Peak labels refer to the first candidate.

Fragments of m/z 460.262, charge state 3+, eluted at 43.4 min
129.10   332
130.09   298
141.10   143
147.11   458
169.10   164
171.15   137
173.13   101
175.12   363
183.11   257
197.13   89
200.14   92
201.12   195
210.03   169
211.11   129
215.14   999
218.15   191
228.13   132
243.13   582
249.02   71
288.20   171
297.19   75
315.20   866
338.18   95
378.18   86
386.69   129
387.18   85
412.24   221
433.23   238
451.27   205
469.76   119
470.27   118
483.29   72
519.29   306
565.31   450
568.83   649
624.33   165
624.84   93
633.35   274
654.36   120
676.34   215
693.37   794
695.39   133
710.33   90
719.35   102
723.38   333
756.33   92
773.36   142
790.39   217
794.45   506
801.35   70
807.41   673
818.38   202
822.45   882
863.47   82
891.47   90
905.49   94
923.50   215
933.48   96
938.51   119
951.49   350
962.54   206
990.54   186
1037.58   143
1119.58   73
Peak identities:
215.14	a2
315.20	y3
568.83	y11^2+
243.13	b2
147.11	y1
129.10	y1-18
519.29	y10^2+
130.09	y1-17
633.35	y12^2+
412.24	y8^2+
201.12	y2-17
218.15	y2
1037.58	y10
469.76	y9^2+
938.51	y9
200.14	y2-18
297.19	y3-18
483.29	y5
Putative IDs:
1) LEVVDRPSPAPAK	0.99
Molecular formula: C61H103N17O19; Theoretical neutral mass: 1377.7616 Da; Bonds covered: 9 of 12; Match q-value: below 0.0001; Protein match: Possible dehydrogenase (Rv3726, O69693); Location: 11-23; Organism: Mycobacterium tuberculosis; Measured neutral mass: 1377.764 Da; Order not shown by the fragments: R6-S8, P9-A10
Apparently also in the isolation window: LNQNYLR [z=2] - y1 175.12, b2 228.13, y2 288.20, y3 451.27, y4 565.31, y5 693.37, y6 807.41

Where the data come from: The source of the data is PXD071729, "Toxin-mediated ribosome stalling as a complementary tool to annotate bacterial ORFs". Sample from Mycobacterium tuberculosis H37Rv. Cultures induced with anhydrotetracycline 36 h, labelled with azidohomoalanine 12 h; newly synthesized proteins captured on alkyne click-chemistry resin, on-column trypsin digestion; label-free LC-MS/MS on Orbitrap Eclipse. Peptides were produced with trypsin as the protease. What were the spectra measured on? Orbitrap Eclipse.